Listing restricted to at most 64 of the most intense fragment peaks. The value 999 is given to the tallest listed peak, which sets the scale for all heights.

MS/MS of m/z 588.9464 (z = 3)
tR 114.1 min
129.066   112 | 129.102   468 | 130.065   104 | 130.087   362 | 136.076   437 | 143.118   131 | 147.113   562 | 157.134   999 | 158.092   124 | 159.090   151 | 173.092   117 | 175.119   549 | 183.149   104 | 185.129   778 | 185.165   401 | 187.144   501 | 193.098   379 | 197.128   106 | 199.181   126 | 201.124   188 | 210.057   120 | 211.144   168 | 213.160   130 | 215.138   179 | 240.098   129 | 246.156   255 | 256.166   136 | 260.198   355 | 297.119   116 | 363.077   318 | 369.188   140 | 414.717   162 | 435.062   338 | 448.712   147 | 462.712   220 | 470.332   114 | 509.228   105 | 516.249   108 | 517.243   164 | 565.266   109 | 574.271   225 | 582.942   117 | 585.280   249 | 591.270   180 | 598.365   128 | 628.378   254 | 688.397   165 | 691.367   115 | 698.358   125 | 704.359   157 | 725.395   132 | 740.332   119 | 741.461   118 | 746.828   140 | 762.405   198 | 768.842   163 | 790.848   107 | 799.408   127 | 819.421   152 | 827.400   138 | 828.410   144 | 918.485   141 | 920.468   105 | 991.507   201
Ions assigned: 175.119 y1 +R, 246.156 y2 +A, 591.270 y5 +SEE, 704.359 y6 +L, 740.332 y12^2+, 790.848 y13^2+ +T, 565.266 y14^3+ +L, 185.129 b2 +AL, 158.092 y1-NH3, 157.134 a2, 582.942 prec-H2O^3+, 159.090 W immonium
Suggested sequence: ALTTIWAEHLSEEAR with a calcium ion in place of two protons (+37.947 Da); the site is not settled
Estimated confidence: 0.40

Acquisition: Species listed for the study: Caenorhabditis elegans and Homo sapiens. The proteins were cleaved with trypsin. Spectra were acquired by HCD fragmentation; the instrument was Q Exactive HF.